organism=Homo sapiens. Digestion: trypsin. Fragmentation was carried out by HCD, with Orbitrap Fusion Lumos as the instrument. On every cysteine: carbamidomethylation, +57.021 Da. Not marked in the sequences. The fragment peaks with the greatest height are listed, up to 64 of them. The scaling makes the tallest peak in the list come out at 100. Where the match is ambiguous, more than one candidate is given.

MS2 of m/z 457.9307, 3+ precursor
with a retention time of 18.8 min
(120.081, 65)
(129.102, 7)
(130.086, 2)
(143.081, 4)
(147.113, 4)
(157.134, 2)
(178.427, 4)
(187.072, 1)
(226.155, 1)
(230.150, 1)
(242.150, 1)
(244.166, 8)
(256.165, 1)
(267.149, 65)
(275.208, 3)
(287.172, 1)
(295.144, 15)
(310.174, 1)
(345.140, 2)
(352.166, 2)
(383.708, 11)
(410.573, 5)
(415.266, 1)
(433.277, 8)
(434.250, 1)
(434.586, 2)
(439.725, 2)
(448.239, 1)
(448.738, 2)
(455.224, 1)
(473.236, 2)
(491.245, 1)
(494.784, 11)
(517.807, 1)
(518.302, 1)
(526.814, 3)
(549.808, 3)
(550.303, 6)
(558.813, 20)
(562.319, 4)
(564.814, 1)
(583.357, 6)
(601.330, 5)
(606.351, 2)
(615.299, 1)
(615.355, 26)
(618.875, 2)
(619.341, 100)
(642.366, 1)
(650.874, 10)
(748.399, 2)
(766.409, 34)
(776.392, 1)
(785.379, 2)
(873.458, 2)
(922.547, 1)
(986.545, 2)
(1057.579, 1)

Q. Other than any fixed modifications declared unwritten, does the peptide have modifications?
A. Yes; oxidation on M9.

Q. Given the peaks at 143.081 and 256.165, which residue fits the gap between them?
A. The difference is 113.084, which corresponds to leucine or isoleucine (L/I), residue mass 113.084.

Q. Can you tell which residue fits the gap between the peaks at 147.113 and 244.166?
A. The step is 97.053; proline (P) has residue mass 97.053 and matches it.

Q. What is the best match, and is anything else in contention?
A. {"AAIQALRKM[+15.9949]EPK": "99%"}

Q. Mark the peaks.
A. {"129.102": "y1-H2O", "130.086": "y1-NH3", "143.081": "b2", "147.113": "y1", "226.155": "y2-H2O", "244.166": "y2", "256.165": "b3", "410.573": "y10 3+", "434.250": "y11 3+", "434.586": "y11 3+ isotope", "494.784": "y8 2+", "526.814": "y9-CH4SO 2+", "549.808": "y9-H2O 2+", "550.303": "y9-NH3 2+", "558.813": "y9 2+", "564.814": "b10 2+", "583.357": "y10-CH4SO 2+", "606.351": "y10-H2O 2+", "615.355": "y10 2+", "618.875": "y11-CH4SO 2+", "642.366": "y11-NH3 2+", "650.874": "y11 2+"}
Looks chimeric with: FFGEGTKK, 2+, precursor 457.24. Ions: y2 275.208, b2 295.144, b3 352.166, y4 433.277, y5 562.319, y6 619.341, y7 766.409